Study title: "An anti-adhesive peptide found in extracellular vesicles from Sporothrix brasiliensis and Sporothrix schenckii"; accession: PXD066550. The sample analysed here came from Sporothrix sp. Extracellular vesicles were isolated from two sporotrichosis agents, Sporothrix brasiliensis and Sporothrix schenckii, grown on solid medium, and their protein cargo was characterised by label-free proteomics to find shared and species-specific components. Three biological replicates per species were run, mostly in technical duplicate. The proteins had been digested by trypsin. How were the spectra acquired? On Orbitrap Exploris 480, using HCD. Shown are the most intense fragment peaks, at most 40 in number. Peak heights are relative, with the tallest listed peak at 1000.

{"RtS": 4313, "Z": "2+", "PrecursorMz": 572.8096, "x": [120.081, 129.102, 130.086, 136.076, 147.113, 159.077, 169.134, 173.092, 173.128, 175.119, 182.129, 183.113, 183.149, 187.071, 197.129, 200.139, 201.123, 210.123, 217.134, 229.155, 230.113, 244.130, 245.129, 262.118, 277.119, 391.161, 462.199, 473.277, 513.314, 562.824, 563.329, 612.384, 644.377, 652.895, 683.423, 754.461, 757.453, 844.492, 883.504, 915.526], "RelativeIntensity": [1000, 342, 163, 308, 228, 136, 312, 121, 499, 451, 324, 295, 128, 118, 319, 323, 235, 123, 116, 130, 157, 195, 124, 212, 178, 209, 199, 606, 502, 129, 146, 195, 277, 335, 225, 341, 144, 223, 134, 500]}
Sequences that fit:
1) [Carbamyl]-AFEAAVPIQR, probability 85%
2) anything else, probability 15%
PTMs: carbamylation on the N-terminus | Molecular formula: C51H81N15O15 | Neutral mass: 1143.605 Da | Residues whose order the peaks leave open: A1-F2, P7-Q9
Annotated peaks: 120.081 is imm F; 175.119 is y1; 262.118 is b2; 391.161 is b3; 462.199 is b4; 513.314 is y4; 612.384 is y5; 683.423 is y6; 754.461 is y7; 883.504 is y8